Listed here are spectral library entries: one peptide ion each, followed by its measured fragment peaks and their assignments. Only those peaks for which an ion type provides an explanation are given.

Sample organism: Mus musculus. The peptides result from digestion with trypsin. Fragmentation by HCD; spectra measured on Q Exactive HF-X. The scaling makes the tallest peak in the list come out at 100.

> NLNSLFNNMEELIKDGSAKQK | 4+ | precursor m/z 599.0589
MZ 173.129 | abundance 25 | ann internal SL-CO
MZ 174.087 | abundance 9 | ann internal NS-CO
MZ 183.113 | abundance 25 | ann internal SL-H2O
MZ 200.139 | abundance 100 | ann a2
MZ 201.123 | abundance 14 | ann internal SL
MZ 202.082 | abundance 23 | ann internal NS
MZ 228.135 | abundance 40 | ann b2
MZ 297.155 | abundance 14 | ann internal LNS-H2O
MZ 315.166 | abundance 19 | ann internal LNS
MZ 325.150 | abundance 10 | ann b3-NH3
MZ 342.175 | abundance 7 | ann b3
MZ 372.178 | abundance 7 | ann internal EEL
MZ 403.267 | abundance 7 | ann y3
MZ 411.194 | abundance 10 | ann b4-H2O
MZ 431.248 | abundance 10 | ann y8++
MZ 524.284 | abundance 10 | ann b5-H2O
MZ 544.328 | abundance 11 | ann y10++
MZ 608.849 | abundance 19 | ann y11++
MZ 618.359 | abundance 22 | ann y6
MZ 673.373 | abundance 30 | ann y12++
MZ 733.385 | abundance 29 | ann y7
MZ 738.891 | abundance 21 | ann y13++
MZ 795.913 | abundance 19 | ann y14++
MZ 844.425 | abundance 18 | ann y15-NH3++
MZ 852.931 | abundance 29 | ann y15++
MZ 861.480 | abundance 34 | ann y8
MZ 917.955 | abundance 20 | ann y16-NH3++
MZ 926.466 | abundance 35 | ann y16++
MZ 974.567 | abundance 14 | ann y9
MZ 1087.664 | abundance 7 | ann y10
MZ 1216.687 | abundance 6 | ann y11
P(correct): 99%

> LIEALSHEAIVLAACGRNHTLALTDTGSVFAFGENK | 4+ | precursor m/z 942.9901
MZ 261.155 | abundance 29 | ann y2
MZ 267.110 | abundance 12 | ann internal HE
MZ 276.135 | abundance 5 | ann internal AFG
MZ 314.172 | abundance 11 | ann internal IEA
MZ 356.221 | abundance 15 | ann b3
MZ 427.255 | abundance 31 | ann b4
MZ 447.220 | abundance 48 | ann y4
MZ 594.288 | abundance 54 | ann y5
MZ 665.326 | abundance 73 | ann y6
MZ 700.707 | abundance 42 | ann b20+++
MZ 762.081 | abundance 76 | ann b22+++
MZ 812.395 | abundance 100 | ann y7
MZ 911.465 | abundance 36 | ann y8
MZ 964.504 | abundance 55 | ann b9
MZ 998.495 | abundance 43 | ann y9
MZ 1055.516 | abundance 85 | ann y10
MZ 1077.591 | abundance 55 | ann b10
MZ 1142.618 | abundance 40 | ann b22++
MZ 1156.564 | abundance 65 | ann y11
MZ 1240.604 | abundance 21 | ann y24++
MZ 1271.592 | abundance 71 | ann y12
MZ 1372.640 | abundance 88 | ann y13
MZ 1485.730 | abundance 28 | ann y14
MZ 1556.755 | abundance 19 | ann y15
P(correct): 99%

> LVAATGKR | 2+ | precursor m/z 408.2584
MZ 72.082 | abundance 23 | ann imm. V
MZ 84.082 | abundance 92 | ann imm. K-NH3
MZ 86.097 | abundance 100 | ann imm. L/I
MZ 175.119 | abundance 58 | ann y1
MZ 185.165 | abundance 84 | ann a2
MZ 213.160 | abundance 29 | ann b2
MZ 284.196 | abundance 7 | ann b3
MZ 302.183 | abundance 11 | ann y6++
MZ 532.324 | abundance 18 | ann y5
MZ 603.358 | abundance 73 | ann y6
MZ 702.425 | abundance 7 | ann y7
P(correct): 90%

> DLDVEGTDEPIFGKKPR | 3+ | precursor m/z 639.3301
MZ 175.119 | abundance 15 | ann y1
MZ 187.108 | abundance 25 | ann internal DV-CO
MZ 201.123 | abundance 100 | ann a2
MZ 215.103 | abundance 10 | ann internal DV
MZ 229.118 | abundance 46 | ann b2
MZ 245.076 | abundance 6 | ann internal DE
MZ 272.172 | abundance 18 | ann y2
MZ 326.133 | abundance 5 | ann b3-H2O
MZ 344.145 | abundance 66 | ann b3
MZ 400.267 | abundance 10 | ann y3
MZ 403.144 | abundance 5 | ann internal EGTD
MZ 471.798 | abundance 23 | ann y8++
MZ 527.315 | abundance 13 | ann y9-H2O++
MZ 536.319 | abundance 8 | ann y9++
MZ 585.383 | abundance 17 | ann y5
MZ 593.833 | abundance 6 | ann y10++
MZ 672.868 | abundance 35 | ann y12++
MZ 728.387 | abundance 16 | ann y13-H2O++
MZ 732.453 | abundance 19 | ann y6
MZ 737.388 | abundance 30 | ann y13++
MZ 844.436 | abundance 19 | ann y15++
MZ 942.588 | abundance 48 | ann y8
MZ 1071.632 | abundance 7 | ann y9
MZ 1186.661 | abundance 7 | ann y10
MZ 1344.728 | abundance 4 | ann y12
P(correct): 99%